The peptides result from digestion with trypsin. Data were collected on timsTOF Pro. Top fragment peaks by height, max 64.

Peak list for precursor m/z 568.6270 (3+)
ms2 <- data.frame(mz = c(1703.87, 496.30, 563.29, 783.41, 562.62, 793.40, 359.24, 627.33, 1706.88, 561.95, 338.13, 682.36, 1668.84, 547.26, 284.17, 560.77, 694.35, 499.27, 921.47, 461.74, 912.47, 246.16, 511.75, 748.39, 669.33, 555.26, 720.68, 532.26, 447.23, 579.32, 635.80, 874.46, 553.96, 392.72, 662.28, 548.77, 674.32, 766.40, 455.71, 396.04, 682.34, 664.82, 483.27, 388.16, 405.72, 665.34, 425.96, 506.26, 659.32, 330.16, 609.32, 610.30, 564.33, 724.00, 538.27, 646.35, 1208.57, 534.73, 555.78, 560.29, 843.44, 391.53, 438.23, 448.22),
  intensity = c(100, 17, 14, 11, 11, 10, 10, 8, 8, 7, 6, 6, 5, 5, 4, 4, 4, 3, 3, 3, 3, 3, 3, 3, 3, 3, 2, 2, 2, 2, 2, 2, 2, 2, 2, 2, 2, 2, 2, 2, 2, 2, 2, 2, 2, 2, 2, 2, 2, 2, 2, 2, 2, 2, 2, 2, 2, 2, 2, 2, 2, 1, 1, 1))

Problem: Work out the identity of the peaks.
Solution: y2 at 246.16 | y5^2+ at 284.17 | b3 at 338.13 | y3 at 359.24 | y8-18^2+ at 447.23 | y4 at 496.30 | y13^3+ at 499.27 | b9^2+ at 511.75 | b10-17^2+ at 560.77 | prec-18^3+ at 562.62 | y10^2+ at 563.29 | b5 at 579.32 | y11^2+ at 627.33 | y6-17 at 665.34 | y6 at 682.36 | b6 at 694.35 | y13^2+ at 748.39 | y7-17 at 766.40 | y7 at 783.41 | b7 at 793.40 | b8 at 921.47 | b11 at 1208.57 | prec at 1703.87

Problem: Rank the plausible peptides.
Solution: (pyro)-QPELKDVQTDAHLAR (0.99)